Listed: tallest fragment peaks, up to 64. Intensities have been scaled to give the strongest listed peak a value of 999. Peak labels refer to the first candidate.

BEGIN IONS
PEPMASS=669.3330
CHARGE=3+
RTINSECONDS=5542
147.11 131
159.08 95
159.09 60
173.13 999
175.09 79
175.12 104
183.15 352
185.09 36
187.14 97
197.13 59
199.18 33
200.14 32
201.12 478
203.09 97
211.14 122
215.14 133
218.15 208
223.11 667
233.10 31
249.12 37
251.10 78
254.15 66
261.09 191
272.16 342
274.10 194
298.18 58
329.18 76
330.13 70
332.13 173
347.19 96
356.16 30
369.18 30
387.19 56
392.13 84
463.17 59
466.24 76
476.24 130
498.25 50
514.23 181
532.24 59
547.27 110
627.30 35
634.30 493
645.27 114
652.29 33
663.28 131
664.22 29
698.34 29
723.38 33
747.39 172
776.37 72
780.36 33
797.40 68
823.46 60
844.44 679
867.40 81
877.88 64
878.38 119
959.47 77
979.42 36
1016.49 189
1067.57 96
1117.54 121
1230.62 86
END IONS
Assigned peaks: y1 147.11, y2 218.15, y3 347.19, y4 476.24, y5 547.27, y6 634.30, y7 747.39, y8 844.44, y9 959.47, y10 1016.49, y11 1117.54, y12 1230.62, b2 201.12, b3 272.16, b5 532.24, b6 663.28, b7 776.37, y2-H2O 200.14, y3-H2O 329.18, b3-H2O 254.15, b5-H2O 514.23, b6-H2O 645.27, a2 173.13, int TG 159.08, int AM-CO 175.09, int PI-CO 183.15, int LT-CO 187.14, int LT-H2O 197.13, int AM 203.09, int PI 211.14, int LT 215.14, int ME-CO 233.10, int ME 261.09, int TGD 274.10, int PIS 298.18, int AEE 330.13, int AME 332.13, int LTGD 387.19, int MEM 392.13, int AMEM 463.17, int PISAE 498.25, int PISAEE 627.30
Sequence: SLAMEMILTGDPISAEEAK
ID confidence: 99%
Modifications: none
Molecular formula: C85H144N20O31S2
Precursor error: +1.2 ppm
Matched intensity: 79%
Cleavages seen: 16 of 18
Precursor neutral mass: 2004.977 Da

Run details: Proteins were cut into peptides with trypsin. Spectra were acquired on Q Exactive.